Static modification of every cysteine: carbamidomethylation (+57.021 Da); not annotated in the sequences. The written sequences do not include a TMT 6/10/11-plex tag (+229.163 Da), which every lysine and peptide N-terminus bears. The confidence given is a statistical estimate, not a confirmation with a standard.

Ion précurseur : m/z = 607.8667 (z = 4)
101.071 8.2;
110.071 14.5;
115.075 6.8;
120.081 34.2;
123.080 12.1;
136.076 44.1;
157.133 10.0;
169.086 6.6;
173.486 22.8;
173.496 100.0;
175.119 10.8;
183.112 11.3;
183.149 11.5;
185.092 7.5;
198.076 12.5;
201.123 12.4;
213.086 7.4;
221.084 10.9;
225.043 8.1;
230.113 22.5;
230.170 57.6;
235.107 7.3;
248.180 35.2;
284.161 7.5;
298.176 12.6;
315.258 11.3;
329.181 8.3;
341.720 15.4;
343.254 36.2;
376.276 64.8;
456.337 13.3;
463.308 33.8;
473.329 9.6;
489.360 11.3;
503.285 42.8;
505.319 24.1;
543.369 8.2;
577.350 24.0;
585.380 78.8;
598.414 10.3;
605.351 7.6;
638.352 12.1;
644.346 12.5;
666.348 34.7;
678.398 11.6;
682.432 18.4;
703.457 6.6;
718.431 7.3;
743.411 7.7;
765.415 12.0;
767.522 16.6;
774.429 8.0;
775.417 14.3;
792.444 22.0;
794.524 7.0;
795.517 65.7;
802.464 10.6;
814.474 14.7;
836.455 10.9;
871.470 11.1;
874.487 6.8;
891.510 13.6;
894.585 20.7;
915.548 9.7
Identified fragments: 585.380 (b3); 795.517 (b5); 376.276 (y1); 230.170 (cleaved tag); 343.254 (b1); 463.308 (y2); 577.350 (y3); 792.444 (y5); 894.585 (b6); 682.432 (b4); 767.522 (a5); 775.417 (y5-NH3); 891.510 (y6); 456.337 (b2); 678.398 (y4); 315.258 (a1); 329.181 (int VTQ); 101.071 (imm Q); 774.429 (y5-H2O); 874.487 (y6-NH3)
Interpretation: LLEPLVTQVTTLVNTNSK [high, 98%]
Modifications: only the fixed ones
Chemical formula: C103[13C]8H192N24[15N]2O33
Precursor error: +0.9 ppm
Intensity explained: 43%
Backbone bonds with an ion: 12 of 17
Neutral mass: 2427.438 Da
Stretches of unproven order: T7-L12

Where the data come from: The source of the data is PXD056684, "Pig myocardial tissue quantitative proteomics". Source species: Sus scrofa domesticus. Conditions of this sample: strain: Large White; material: myocardial tissue. Peptides were produced with trypsin as the protease. The peptide ions were fragmented by HCD; the mass spectrometer was Orbitrap Fusion.